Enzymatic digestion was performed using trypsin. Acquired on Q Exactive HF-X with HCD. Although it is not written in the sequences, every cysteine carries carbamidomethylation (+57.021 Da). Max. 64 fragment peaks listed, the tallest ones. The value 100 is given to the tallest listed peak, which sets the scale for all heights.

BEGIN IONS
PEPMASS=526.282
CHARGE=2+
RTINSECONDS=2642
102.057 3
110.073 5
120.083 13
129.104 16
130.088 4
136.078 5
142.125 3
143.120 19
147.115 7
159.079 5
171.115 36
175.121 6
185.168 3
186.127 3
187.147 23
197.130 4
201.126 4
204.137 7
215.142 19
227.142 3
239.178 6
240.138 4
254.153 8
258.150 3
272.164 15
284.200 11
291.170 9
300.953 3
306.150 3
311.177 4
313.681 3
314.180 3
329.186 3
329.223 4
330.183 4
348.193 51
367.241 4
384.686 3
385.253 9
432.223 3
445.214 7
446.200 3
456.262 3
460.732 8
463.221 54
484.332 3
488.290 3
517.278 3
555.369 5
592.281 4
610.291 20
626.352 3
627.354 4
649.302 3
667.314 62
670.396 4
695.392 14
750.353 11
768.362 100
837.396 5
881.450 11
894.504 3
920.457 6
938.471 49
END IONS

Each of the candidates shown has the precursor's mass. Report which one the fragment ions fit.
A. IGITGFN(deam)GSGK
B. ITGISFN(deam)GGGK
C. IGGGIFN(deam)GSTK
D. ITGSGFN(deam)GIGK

It's A: IGITGFN(deam)GSGK. Series b and y, matched ions: 13 for A, 7 for B, 4 for C and 6 for D.

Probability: 99%
Peak annotations: 120.08 imm F; 129.10 y1-H2O; 130.09 y1-NH3; 143.12 a2; 147.12 y1; 159.08 int. TG; 171.12 b2; 186.13 y2-H2O; 187.15 int. IT-CO; 197.13 int. IT-H2O; 204.14 y2; 215.14 int. IT; 254.15 int. GIT-H2O; 272.16 int. GIT; 284.20 b3; 291.17 y3; 306.15 int. TGF; 329.19 int. GITG; 330.18 y4-H2O; 348.19 y4; 367.24 b4-H2O; 384.69 y8++; 385.25 b4; 432.22 y9-H2O++; 445.21 y5-H2O; 460.73 y10-H2O++; 463.22 y5; 517.28 parent-H2O++; 592.28 y6-H2O; 610.29 y6; 649.30 y7-H2O; 667.31 y7; 750.35 y8-H2O; 768.36 y8; 881.45 y9; 920.46 y10-H2O; 938.47 y10